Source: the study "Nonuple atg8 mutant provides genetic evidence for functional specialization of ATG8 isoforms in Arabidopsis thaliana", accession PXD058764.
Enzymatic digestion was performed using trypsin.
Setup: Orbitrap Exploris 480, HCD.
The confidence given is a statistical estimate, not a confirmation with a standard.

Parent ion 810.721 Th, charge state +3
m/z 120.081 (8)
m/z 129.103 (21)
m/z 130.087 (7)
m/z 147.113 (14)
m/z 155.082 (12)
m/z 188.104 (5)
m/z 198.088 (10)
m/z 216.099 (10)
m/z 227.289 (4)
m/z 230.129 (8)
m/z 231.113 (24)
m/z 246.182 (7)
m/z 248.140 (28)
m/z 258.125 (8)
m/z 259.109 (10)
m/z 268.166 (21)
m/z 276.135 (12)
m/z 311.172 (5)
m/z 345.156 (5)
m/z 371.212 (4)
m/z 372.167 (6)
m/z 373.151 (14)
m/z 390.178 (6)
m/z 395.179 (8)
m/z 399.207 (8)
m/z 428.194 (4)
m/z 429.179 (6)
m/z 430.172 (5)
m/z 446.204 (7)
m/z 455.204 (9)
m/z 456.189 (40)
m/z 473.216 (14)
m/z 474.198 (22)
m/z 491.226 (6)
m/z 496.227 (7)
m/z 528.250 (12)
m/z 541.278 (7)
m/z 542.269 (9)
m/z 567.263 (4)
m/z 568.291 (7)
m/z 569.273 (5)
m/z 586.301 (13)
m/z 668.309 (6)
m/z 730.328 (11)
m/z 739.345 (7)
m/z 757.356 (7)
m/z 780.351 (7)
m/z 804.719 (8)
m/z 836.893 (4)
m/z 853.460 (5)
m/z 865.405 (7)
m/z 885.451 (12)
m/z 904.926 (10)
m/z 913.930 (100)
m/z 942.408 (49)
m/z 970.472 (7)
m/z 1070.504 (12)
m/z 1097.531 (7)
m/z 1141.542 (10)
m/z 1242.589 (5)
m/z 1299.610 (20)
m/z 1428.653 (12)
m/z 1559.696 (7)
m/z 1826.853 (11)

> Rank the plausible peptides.
QFNTIPGLMEGTAKPDYATC[Methylthio]VK
How sure: 99%
Other possibilities: none

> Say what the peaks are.
y(1) = 147.113; y(2) = 246.182; y(3) = 395.179; y(4) = 496.227; y(5) = 567.263; y(6) = 730.328; y(8) = 942.408; y(9) = 1070.504; y(10) = 1141.542; y(11) = 1242.589; y(12) = 1299.610; y(13) = 1428.653; y(14) = 1559.696; y(14)(2+) = 780.351; y(15)(2+) = 836.893; y(16)(2+) = 865.405; y(17) = 1826.853; y(17)(2+) = 913.930; y(18)(2+) = 970.472; b(2) = 276.135; b(3) = 390.178; b(4) = 491.226; y(1)-18 = 129.103; y(1)-17 = 130.087; y(17)-18(2+) = 904.926; b(2)-18 = 258.125; b(2)-17 = 259.109; b(3)-18 = 372.167; b(3)-17 = 373.151; b(4)-18 = 473.216; b(4)-17 = 474.198; b(5)-18 = 586.301; b(8)-18 = 853.460; a(2) = 248.140; precursor-18(3+) = 804.719; internal PG = 155.082; internal NT-28 = 188.104; internal NT-18 = 198.088; internal NT = 216.099; internal IPG = 268.166; internal PGLM = 399.207; internal PGLME = 528.250; imm(F) = 120.081